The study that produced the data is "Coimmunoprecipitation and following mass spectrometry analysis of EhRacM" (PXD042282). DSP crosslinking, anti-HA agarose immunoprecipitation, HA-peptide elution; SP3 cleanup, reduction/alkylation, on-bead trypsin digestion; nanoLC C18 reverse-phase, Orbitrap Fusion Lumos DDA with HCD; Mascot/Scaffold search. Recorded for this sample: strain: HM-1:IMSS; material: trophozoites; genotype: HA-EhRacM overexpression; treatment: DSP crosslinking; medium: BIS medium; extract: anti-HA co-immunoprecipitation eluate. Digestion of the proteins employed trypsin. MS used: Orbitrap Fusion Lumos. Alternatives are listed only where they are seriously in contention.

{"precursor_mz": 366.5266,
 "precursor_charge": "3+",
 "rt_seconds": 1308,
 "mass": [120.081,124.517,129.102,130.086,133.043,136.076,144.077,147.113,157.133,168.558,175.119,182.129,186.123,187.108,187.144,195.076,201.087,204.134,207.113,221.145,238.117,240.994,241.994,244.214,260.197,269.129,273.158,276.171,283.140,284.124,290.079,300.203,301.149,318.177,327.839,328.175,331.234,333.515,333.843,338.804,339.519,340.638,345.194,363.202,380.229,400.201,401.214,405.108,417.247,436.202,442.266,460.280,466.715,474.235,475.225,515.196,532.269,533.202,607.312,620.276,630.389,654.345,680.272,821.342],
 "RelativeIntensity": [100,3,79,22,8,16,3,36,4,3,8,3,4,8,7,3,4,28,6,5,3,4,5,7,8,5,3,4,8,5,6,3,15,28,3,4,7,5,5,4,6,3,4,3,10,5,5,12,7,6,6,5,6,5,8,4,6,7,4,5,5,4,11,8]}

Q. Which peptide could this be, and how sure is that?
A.
1. KAYQM[+15.9949]EAIK, probability 0.99

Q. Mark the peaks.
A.
147.113  y1
260.197  y2
331.234  y3
460.280  y4
607.312  y5
363.202  b3
129.102  y1-H2O
130.086  y1-NH3
442.266  y4-H2O
182.129  b2-H2O
345.194  b3-H2O
474.235  b4-NH3
136.076  immonium Y
Further peaks fit a co-eluting peptide: FKC[+57.0215]EDVNGK/3 at m/z 366.17, with y2 204.134, b2 276.171, y3 318.177, y4 417.247, b3 436.202, y5 532.269, b5 680.272, y7 821.342